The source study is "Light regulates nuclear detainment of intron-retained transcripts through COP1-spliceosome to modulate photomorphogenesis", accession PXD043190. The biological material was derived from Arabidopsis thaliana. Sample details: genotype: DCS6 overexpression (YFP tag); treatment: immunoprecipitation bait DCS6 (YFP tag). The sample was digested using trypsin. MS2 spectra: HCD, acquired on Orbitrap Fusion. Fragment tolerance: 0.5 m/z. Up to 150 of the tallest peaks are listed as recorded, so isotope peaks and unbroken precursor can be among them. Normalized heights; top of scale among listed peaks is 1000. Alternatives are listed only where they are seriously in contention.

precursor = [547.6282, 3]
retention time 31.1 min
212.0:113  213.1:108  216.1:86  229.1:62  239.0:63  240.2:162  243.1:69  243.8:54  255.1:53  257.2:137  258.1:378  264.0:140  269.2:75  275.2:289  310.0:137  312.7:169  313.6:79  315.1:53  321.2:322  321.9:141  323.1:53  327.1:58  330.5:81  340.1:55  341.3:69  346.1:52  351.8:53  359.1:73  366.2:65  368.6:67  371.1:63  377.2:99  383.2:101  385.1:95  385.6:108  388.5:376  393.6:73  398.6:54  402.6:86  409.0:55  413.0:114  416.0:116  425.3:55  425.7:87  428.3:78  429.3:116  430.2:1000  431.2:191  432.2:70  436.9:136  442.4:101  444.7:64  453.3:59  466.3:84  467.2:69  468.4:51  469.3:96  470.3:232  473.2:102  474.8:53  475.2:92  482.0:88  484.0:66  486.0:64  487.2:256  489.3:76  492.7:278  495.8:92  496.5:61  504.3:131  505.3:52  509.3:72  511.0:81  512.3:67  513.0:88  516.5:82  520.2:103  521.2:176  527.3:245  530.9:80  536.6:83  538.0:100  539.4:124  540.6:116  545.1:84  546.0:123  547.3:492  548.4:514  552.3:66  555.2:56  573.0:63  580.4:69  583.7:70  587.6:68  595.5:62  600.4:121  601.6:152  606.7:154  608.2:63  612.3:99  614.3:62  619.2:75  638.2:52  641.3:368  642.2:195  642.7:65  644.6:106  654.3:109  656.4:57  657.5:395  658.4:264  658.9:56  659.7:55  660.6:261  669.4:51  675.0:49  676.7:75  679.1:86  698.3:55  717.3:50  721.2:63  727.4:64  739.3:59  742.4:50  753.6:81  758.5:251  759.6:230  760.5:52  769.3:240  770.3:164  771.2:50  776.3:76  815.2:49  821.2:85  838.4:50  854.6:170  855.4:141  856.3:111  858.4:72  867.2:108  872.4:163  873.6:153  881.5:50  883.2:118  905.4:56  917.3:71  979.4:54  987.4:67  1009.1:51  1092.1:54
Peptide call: GRTDPNQNTGIVIQK
Certainty: 0.99
Mods: none | Intensity explained: 31% | Bonds covered: 9 of 14 | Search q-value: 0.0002 | Measured neutral mass: 1639.863 Da | Peptide ends: one end was not made by the enzyme | Order taken from the database: G1-D4, V12-I13, Q14-K15
Ions assigned: b4 (430.2); y6 (657.5); y2-NH3 (258.1); b6 (641.3); b6^2 (321.2); y2 (275.2); b9^2 (492.7); y4 (487.2); y7 (758.5); b5 (527.3); b7 (769.3); y4-NH3 (470.3); b6 13C (642.2); b4 13C (431.2); b10^2 (521.2); y2-H2O (257.2); y8^2 (436.9); y5 (600.4); b8^2 (442.4); y4-H2O (469.3); b5-H2O (509.3)